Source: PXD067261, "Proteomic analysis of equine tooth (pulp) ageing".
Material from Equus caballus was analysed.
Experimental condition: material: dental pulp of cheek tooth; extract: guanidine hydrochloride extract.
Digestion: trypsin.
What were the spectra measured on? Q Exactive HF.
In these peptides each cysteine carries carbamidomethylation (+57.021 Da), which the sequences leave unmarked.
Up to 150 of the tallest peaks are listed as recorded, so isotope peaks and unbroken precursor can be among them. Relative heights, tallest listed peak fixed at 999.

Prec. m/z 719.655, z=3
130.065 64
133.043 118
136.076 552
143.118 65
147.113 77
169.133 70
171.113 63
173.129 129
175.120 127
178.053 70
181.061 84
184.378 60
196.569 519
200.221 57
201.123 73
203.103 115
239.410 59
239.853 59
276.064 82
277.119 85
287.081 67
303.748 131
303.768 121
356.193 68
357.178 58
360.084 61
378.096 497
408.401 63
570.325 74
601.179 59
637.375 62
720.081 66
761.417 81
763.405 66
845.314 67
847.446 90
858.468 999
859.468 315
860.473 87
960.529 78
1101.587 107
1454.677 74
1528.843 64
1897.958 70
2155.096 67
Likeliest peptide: DDM[+15.9949]IFEECGSVPSELKER, 90%
Modified residues: oxidation on M3
Formula: C89H141N23O35S2
Bonds covered: 5 of 17
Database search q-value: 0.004
Precursor neutral mass: 2155.943 Da
Stretches of unproven order: D1-M3, I4-C8, G9-V11, S13-E17
Peak labels: 133.043 (imm C(cam)); 175.120 (y1); 360.084 (b3-18); 378.096 (b3); 761.417 (y6); 858.468 (y7); 859.468 (y7 isotope); 860.473 (y7 2nd isotope); 1101.587 (y10)